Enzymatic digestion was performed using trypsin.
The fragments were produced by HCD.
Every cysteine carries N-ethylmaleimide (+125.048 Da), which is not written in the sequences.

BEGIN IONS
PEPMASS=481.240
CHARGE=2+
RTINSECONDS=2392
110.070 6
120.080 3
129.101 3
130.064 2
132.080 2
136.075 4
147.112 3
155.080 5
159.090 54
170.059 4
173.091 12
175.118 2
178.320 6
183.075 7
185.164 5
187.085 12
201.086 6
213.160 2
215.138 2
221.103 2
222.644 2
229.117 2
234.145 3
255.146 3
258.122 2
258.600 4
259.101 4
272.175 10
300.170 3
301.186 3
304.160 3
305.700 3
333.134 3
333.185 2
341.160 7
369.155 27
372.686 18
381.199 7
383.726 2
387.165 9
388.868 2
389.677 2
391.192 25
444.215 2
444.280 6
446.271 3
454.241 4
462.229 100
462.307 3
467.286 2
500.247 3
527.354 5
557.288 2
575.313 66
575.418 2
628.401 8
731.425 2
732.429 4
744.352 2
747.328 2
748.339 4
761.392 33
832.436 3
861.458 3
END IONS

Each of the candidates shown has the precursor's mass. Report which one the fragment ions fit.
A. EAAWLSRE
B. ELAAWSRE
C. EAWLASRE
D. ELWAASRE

Best fit: C
The counts of b and y ions that match are 6 for A, 3 for B, 10 for C and 5 for D.

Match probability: 99%
Explained peaks: 159.09 is imm. W | 173.09 is a_2 | 183.08 is b_2-H2O | 201.09 is b_2 | 258.12 is internal AW | 272.18 is internal WL-CO | 300.17 is internal WL | 304.16 is y_2 | 369.16 is b_3-H2O | 372.69 is y_6-NH3++ | 381.20 is y_6++ | 387.17 is b_3 | 391.19 is y_3 | 444.22 is y_4-H2O | 462.23 is y_4 | 500.25 is b_4 | 575.31 is y_5 | 761.39 is y_6 | 832.44 is y_7